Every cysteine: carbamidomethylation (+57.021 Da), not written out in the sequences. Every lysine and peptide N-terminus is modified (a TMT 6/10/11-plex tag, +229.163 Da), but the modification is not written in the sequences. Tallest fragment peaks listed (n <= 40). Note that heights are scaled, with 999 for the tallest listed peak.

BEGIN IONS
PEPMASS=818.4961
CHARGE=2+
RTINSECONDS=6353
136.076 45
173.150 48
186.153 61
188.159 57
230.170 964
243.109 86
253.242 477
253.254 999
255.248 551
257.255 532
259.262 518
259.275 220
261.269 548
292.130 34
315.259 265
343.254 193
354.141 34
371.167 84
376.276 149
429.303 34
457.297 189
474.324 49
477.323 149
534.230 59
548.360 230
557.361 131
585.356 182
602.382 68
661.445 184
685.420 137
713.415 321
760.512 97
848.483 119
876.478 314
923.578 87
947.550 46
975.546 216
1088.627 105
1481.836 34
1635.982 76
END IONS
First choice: INQQYVIATK (99%)
Molecular formula: C69[13C]8H128N16[15N]2O20; Theoretical neutral mass: 1634.9761 Da; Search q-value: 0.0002
Ion assignments: 230.17: tag ion, 713.42: b4, 876.48: b5, 315.26: a1, 548.36: y3, 975.55: b6, 343.25: b1, 457.30: b2, 661.45: y4, 585.36: b3, 477.32: y2, 376.28: y1, 685.42: a4, 557.36: a3, 848.48: a5, 1088.63: b7, 760.51: y5, 923.58: y6, 371.17: int NQQ, 1635.98: parent, 534.23: int NQQY, 947.55: a6, 136.08: immonium Y, 429.30: a2

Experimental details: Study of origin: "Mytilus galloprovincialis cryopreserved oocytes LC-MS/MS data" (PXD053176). The material is from Mytilus galloprovincialis. Conditions of this sample: material: oocytes; multiplexed conditions: seawater control, DMSO 1.5 M, ethylene glycol 1.5 M, each cryoprotectant with flash freezing or monitored slow freezing; fraction: 6. Digest: trypsin. The instrument was LTQ Orbitrap Elite.